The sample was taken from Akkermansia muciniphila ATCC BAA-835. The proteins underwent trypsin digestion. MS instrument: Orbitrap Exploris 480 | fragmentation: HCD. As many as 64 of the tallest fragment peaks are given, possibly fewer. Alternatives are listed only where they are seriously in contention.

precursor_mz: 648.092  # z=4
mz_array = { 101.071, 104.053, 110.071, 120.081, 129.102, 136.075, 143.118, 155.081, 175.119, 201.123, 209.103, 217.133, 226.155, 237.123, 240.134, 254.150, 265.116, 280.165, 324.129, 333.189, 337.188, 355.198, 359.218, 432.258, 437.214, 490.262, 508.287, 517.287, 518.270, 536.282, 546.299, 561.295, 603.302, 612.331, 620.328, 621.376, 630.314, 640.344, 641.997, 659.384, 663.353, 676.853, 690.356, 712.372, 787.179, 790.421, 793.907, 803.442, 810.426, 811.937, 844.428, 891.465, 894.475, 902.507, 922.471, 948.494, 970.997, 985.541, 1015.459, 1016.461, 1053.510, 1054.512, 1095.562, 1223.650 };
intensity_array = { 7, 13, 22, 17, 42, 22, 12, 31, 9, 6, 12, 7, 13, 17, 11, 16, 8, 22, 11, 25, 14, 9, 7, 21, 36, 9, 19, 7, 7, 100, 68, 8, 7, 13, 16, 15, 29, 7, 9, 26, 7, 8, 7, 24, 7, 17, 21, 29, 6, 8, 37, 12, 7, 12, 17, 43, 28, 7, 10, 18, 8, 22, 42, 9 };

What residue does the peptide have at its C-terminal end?
Residue: arginine (R).

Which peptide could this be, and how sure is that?
HADLVLPGVTYAEKFGTMINVTGR
Estimated confidence: near certain, 99%

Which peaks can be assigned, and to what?
immonium M (104.053); immonium H (110.071); immonium F (120.081); immonium Y (136.075); internal PG (155.081); y1 (175.119); internal VT (201.123); b2 (209.103); internal TY-CO (237.123); internal PGV (254.150); internal TY (265.116); b3 (324.129); y3 (333.189); internal PGVT (355.198); y4 (432.258); b4 (437.214); a5 (508.287); b5-H2O (518.270); b5 (536.282); y5 (546.299); y11^2 (612.331); y6 (659.384); y12^2 (676.853); y13^2 (712.372); y7 (790.421); y14^2 (793.907); b8 (803.442); y15^2 (844.428); y8 (891.465); b9 (902.507); y17^2 (922.471); y9 (948.494); y18^2 (970.997); b10-H2O (985.541); y10 (1095.562); y11 (1223.650)